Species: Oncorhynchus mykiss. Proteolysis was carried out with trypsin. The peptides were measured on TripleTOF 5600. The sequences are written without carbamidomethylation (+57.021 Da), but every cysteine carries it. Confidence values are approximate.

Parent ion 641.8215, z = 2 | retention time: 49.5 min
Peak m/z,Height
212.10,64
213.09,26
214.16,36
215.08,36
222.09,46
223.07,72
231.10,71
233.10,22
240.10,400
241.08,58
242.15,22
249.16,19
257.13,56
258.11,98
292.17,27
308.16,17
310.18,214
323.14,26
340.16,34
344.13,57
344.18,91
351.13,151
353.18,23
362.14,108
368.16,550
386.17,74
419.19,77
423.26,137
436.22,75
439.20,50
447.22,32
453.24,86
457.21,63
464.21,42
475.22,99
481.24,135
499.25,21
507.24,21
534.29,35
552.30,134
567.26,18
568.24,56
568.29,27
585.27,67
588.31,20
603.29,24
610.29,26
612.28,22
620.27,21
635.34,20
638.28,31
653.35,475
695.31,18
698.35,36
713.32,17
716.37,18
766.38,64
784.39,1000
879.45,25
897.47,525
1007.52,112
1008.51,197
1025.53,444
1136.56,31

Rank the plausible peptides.
EQQIMTELYK (0.99)

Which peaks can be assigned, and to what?
310.18 -> y2, 423.26 -> y3, 552.30 -> y4, 653.35 -> y5, 784.39 -> y6, 897.47 -> y7, 1025.53 -> y8, 258.11 -> b2, 386.17 -> b3, 499.25 -> b4, 292.17 -> y2-H2O, 534.29 -> y4-H2O, 635.34 -> y5-H2O, 766.38 -> y6-H2O, 1007.52 -> y8-H2O, 1008.51 -> y8-NH3, 1136.56 -> y9-NH3, 568.29 -> y9-H2O++, 240.10 -> b2-H2O, 241.08 -> b2-NH3, 368.16 -> b3-H2O, 481.24 -> b4-H2O, 612.28 -> b5-H2O, 713.32 -> b6-H2O, 215.08 -> internal-MT-H2O, 231.10 -> internal-TE, 233.10 -> internal-MT, 257.13 -> internal-QQ, 344.13 -> internal-MTE-H2O, 344.18 -> internal-TEL, 362.14 -> internal-MTE, 475.22 -> internal-IMTE, 507.24 -> internal-TELY

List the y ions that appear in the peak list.
y2, y3, y4, y5, y6, y7 and y8.

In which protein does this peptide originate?
Cathepsin B (GSONMT00065669001, A0A060VPE5), residues 234 to 243 (not unique: other genes encoding it, 1).

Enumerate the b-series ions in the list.
b2, b3 and b4.